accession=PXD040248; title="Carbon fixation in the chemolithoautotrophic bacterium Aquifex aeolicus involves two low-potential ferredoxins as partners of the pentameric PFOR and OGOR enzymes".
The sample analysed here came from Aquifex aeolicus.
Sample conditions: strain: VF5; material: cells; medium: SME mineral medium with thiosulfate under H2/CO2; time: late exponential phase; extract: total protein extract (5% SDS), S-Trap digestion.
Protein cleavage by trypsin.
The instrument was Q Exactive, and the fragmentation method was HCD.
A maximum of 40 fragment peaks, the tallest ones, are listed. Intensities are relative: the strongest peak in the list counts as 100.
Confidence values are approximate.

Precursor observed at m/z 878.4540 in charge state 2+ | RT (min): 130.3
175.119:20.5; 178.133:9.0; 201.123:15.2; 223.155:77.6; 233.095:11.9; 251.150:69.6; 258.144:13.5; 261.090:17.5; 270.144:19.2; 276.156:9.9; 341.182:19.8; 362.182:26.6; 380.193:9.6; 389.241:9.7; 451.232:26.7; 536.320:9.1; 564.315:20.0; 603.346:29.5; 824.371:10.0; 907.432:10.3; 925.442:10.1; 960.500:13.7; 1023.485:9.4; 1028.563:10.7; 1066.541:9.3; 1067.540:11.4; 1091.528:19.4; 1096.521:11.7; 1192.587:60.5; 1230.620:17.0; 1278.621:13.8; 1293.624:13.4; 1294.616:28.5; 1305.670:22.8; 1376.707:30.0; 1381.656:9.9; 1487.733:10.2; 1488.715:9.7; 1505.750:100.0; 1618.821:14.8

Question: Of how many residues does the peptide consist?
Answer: 15 residues.

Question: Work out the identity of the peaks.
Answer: 175.119: y1 +R, 603.346: y5, 960.500: y8 +EID, 1091.528: y9 +M, 1192.587: y10 +T, 1305.670: y11 +I, 1376.707: y12 +A, 1505.750: y13 +E, 1618.821: y14 +I, 251.150: b2 +HI, 380.193: b3 +E, 451.232: b4 +A, 564.315: b5 +I, 925.442: b8 +TME, 1487.733: y13-H2O, 1488.715: y13-NH3, 362.182: b3-H2O, 907.432: b8-H2O, 223.155: a2, 536.320: a5, 233.095: internal TM, 261.090: internal ME

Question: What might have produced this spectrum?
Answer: HIEAITMEIDSVIER
Probability correct: 99%
Other candidates: none

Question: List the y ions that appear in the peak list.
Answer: y1, y5, y8, y9, y10, y11, y12, y13 and y14.

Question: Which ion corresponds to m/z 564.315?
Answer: m/z 564.315 is b5: the first 5 residues (HIEAI), charge 1+.

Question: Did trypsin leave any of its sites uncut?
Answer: Zero missed sites.

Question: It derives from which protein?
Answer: DNA-directed RNA polymerase subunit beta (rpoB, O67762), residues 393 to 407.